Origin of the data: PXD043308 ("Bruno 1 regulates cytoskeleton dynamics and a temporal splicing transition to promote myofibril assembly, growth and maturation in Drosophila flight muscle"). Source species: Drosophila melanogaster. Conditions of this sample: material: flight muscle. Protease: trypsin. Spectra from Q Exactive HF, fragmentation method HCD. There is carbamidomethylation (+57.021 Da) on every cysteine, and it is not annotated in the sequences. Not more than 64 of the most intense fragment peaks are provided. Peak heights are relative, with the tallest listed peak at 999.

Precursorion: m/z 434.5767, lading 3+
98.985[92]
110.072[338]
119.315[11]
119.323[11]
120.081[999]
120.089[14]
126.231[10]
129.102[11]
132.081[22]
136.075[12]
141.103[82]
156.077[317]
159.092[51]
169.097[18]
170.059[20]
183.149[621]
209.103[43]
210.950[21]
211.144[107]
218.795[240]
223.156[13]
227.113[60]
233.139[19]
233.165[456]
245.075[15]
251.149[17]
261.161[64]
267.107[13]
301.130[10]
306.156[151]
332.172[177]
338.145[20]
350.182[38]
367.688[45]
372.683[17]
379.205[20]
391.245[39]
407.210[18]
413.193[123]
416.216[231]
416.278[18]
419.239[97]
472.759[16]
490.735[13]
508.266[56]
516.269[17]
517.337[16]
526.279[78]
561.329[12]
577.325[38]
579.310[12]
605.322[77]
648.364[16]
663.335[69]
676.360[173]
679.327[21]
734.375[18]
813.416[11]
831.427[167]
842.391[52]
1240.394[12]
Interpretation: FLPIPAHIWAH
How sure: 0.99
Lower-ranked matches: none found
PTMs: none
Molecular formula: C66H92N16O12
Monoisotopic mass: 1300.7081 Da
Precursor mass error: +0.2 ppm
Backbone bonds with an ion: 9 of 10
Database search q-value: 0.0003
Protein match: GH20802p (Dmel\CG2233, Q9W3L4)
Protein positions: 310-320
Organism: Drosophila melanogaster
Precursor neutral mass: 1300.708 Da
Termini: one end was not made by the enzyme
Order taken from the database: F1-L2
Matched peaks:
110.072	H immonium
120.081	F immonium
141.103	PA-CO internal
156.077	y1
159.092	W immonium
169.097	PA internal
183.149	LP-CO internal
209.103	y2-H2O
211.144	LP internal
223.156	HI-CO internal
227.113	y2
233.165	a2
251.149	HI internal
261.161	b2
306.156	PAH internal
332.172	y5(2+)
367.688	y6(2+)
413.193	y3
416.216	y7(2+)
419.239	IPAH internal
472.759	y8(2+)
508.266	y4-H2O
526.279	y4
605.322	PAHIW internal
663.335	y5
676.360	PAHIWA internal
734.375	y6
831.427	y7